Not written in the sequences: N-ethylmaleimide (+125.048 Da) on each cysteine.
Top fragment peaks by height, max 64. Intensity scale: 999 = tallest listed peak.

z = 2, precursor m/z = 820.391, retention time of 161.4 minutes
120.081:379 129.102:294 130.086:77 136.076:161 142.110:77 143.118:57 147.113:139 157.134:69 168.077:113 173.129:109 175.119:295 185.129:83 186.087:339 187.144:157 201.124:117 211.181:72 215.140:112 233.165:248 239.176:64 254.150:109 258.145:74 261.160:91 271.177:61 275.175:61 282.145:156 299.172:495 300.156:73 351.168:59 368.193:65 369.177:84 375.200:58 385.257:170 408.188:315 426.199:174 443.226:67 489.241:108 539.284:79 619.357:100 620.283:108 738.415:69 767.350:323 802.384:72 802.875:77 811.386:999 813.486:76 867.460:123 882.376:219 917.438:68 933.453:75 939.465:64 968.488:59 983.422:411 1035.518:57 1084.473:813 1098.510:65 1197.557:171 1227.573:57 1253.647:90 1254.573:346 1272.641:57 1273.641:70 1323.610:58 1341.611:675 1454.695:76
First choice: QGISGLTTDFMNAER (confident, 99%)
Calculated monoisotopic mass: 1638.7672 Da
Matched intensity: 68%
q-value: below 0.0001
From protein: Reticulon-like protein (Rtnl1, E1JHT6)
Position in protein: 108-122
Protein's organism: Drosophila melanogaster
Measured neutral mass: 1638.767 Da
Residues the ladder does not order: Q1-G2, A13-E14
Peak labels:
immonium F	120.081
b2-18	168.077
internal IS-28	173.129
y1	175.119
b2	186.087
internal LT-28	187.144
internal IS	201.124
internal LT	215.140
internal GIS	258.145
a3	271.177
b3-17	282.145
b3	299.172
b4-18	368.193
b4-17	369.177
y3	375.200
b5-17	426.199
b5	443.226
y4	489.241
b6-17	539.284
y5	620.283
y6	767.350
precursor-18^2	811.386
y7	882.376
y8	983.422
y9	1084.473
y10	1197.557
y11	1254.573
y12-18	1323.610
y12	1341.611
y13	1454.695

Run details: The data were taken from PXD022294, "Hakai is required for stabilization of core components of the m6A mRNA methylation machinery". Species sampled: Drosophila melanogaster. Digestion was done with trypsin. Instrument: Q Exactive Plus, HCD.